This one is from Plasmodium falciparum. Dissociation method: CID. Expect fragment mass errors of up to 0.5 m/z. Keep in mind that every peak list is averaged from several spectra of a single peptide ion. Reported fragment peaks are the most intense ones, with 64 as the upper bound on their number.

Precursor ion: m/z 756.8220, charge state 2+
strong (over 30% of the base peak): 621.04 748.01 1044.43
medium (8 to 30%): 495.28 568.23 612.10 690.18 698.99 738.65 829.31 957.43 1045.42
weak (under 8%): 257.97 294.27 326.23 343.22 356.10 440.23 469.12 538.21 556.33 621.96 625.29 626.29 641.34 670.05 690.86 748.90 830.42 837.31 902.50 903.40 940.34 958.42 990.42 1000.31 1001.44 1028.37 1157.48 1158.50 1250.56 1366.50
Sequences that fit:
- SS[+79.9663]TLSQGNYSNFK - 35%
- S[+79.9663]STLSQGNYSNFK - 35%
- SST[+79.9663]LSQGNYSNFK - 25%
Peak identities (first sequence):
257.97 b3-98
294.27 y2
356.10 b3
469.12 b4
495.28 y4
538.21 b5-18
556.33 b5
621.04 y11-18(2+)
748.01 p-18(2+)
829.31 y7
830.42 y7 13C
837.31 b8-18
940.34 y8-17
957.43 y8
958.42 y8 13C
1000.31 b9-18
1001.44 b9-17
1044.43 y9
1045.42 y9 13C
1157.48 y10
1158.50 y10 13C
1366.50 b12